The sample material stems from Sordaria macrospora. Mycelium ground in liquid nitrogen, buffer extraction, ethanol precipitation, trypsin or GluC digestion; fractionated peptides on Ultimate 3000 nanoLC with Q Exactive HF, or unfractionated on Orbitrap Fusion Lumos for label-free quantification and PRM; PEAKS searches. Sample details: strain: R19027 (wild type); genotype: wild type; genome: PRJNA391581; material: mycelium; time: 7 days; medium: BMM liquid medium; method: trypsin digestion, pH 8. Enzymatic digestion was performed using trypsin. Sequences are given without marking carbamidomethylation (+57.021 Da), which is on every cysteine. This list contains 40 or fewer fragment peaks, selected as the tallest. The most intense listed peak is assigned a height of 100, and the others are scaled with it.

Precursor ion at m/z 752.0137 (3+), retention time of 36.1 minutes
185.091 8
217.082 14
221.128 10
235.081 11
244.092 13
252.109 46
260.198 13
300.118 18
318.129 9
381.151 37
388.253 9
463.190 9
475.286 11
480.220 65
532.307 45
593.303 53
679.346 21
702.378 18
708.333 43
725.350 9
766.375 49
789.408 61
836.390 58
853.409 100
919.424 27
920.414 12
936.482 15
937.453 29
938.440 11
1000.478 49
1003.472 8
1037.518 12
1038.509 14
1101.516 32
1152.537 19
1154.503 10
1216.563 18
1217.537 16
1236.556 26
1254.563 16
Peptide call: NHEVIDQTTDTFSSM[Oxidation]GSQLK
Confidence in the match: 99%
Modifications: oxidation on M15
Chemical formula: C93H148N26O37S
Theoretical neutral mass: 2253.0219 Da
Error: -1.2 ppm
Intensity explained: 86%
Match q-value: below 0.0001
From protein: Uncharacterized protein (SMACR_06316, A0A8S9A0F7)
Location: 38-57
Taxon: Sordaria macrospora
Neutral mass: 2253.019 Da
Order not fixed by the main ion series: N1-H2, L19-K20
Labelled peaks:
185.091 8 ?
217.082 14 TD internal
221.128 10 ?
235.081 11 b2-NH3+
244.092 13 DQ internal
252.109 46 b2+
260.198 13 y2+
300.118 18 TTD-H2O internal
318.129 9 TTD internal
381.151 37 b3+
388.253 9 y3+
463.190 9 b4-NH3+
475.286 11 y4+
480.220 65 b4+
532.307 45 y5+
593.303 53 b5+
679.346 21 y6+
702.378 18 y7-CH4SO+
708.333 43 b6+
725.350 9 ?
766.375 49 y7+
789.408 61 y8-CH4SO+
836.390 58 b7+
853.409 100 y8+
919.424 27 b8-H2O+
920.414 12 b8-NH3+
936.482 15 y9-CH4SO+
937.453 29 ?
938.440 11 ?
1000.478 49 y9+
1003.472 8 ?
1037.518 12 ?
1038.509 14 ?
1101.516 32 y10+
1152.537 19 ?
1154.503 10 ?
1216.563 18 y11+
1217.537 16 ?
1236.556 26 b11-H2O+
1254.563 16 b11+